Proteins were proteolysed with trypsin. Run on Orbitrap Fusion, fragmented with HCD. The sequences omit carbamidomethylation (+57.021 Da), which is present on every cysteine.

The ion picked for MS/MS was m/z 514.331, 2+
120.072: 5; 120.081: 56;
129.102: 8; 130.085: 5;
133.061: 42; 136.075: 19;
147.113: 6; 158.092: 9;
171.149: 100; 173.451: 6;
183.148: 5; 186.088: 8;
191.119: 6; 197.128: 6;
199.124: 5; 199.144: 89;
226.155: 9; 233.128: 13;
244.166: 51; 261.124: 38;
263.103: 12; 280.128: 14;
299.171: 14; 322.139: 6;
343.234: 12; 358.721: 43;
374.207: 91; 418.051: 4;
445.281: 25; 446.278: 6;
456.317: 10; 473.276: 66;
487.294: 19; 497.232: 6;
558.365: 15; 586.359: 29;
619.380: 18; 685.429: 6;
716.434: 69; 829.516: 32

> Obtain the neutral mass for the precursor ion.
The neutral mass is 1026.647 Da, from (m/z − 1.00728) × 2.

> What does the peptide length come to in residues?
Its length is 9 residues.

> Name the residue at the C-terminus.
K, that is, lysine.

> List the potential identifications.
VVLPYLVPK - almost certain, 99%

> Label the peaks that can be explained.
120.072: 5 [unknown]; 120.081: 56 [unknown];
129.102: 8 [y1-H2O]; 130.085: 5 [y1-NH3];
133.061: 42 [unknown]; 136.075: 19 [imm(Y)];
147.113: 6 [y1]; 158.092: 9 [unknown];
171.149: 100 [a2]; 173.451: 6 [unknown];
183.148: 5 [unknown]; 186.088: 8 [unknown];
191.119: 6 [unknown]; 197.128: 6 [int(VP)];
199.124: 5 [unknown]; 199.144: 89 [b2];
226.155: 9 [y2-H2O]; 233.128: 13 [int(PY-CO)];
244.166: 51 [y2]; 261.124: 38 [int(PY)];
263.103: 12 [unknown]; 280.128: 14 [unknown];
299.171: 14 [unknown]; 322.139: 6 [unknown];
343.234: 12 [y3]; 358.721: 43 [y6++];
374.207: 91 [int(LPY)]; 418.051: 4 [unknown];
445.281: 25 [unknown]; 446.278: 6 [unknown];
456.317: 10 [y4]; 473.276: 66 [int(VLPY)];
487.294: 19 [int(LPYL)]; 497.232: 6 [unknown];
558.365: 15 [unknown]; 586.359: 29 [unknown];
619.380: 18 [y5]; 685.429: 6 [b6];
716.434: 69 [y6]; 829.516: 32 [y7]

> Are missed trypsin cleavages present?
It has none.